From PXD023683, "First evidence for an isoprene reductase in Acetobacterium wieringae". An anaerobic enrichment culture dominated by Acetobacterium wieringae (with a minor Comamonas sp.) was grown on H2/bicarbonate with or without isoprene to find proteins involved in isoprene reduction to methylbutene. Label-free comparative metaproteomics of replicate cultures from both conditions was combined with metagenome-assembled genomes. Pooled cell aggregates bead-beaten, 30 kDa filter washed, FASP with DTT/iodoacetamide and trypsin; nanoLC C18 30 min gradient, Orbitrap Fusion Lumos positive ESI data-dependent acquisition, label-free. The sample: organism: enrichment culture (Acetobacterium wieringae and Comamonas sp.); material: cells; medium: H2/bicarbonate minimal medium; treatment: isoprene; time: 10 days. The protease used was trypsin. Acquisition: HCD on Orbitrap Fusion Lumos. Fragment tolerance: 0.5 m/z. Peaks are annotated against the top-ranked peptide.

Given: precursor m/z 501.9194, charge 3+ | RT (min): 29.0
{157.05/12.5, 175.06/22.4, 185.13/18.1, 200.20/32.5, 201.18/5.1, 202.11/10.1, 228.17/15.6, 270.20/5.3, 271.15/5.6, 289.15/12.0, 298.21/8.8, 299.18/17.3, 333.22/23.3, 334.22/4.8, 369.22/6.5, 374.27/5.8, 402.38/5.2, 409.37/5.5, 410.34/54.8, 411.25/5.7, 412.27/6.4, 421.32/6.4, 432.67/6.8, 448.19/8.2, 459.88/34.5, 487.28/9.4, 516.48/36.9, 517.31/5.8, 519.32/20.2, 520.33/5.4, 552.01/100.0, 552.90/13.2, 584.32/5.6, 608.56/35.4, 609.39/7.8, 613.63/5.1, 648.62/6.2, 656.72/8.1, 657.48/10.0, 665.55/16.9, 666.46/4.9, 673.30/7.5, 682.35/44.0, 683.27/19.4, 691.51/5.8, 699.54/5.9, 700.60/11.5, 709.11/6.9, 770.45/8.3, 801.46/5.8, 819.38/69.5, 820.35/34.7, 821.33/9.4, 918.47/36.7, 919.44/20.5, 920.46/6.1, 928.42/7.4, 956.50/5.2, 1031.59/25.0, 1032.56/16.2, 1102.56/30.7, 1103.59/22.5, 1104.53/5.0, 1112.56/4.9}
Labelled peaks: y(3) at 333.22; y(4) at 448.19; y(5) at 519.32; y(6) at 682.35; y(7) at 819.38; y(7) 2+ at 410.34; y(8) at 918.47; y(8) 2+ at 459.88; y(9) at 1031.59; y(9) 2+ at 516.48; y(10) at 1102.56; y(10) 2+ at 552.01; y(11) 2+ at 608.56; y(12) 2+ at 665.55; y(13) 2+ at 709.11; b(2) at 175.06; b(3) at 289.15; b(4) at 402.38; y(7)-H2O at 801.46; b(2)-H2O at 157.05; b(3)-H2O at 271.15; a(4) at 374.27; y(5) M+1 at 520.33; y(6) M+1 at 683.27; y(7) M+1 at 820.35; y(8) M+1 at 919.44; y(9) M+1 at 1032.56; y(10) M+1 at 1103.59
Ranking:
#1 SSNIALVHYADGEK - 99%
Mods: none
Molecular formula: C65H102N18O23
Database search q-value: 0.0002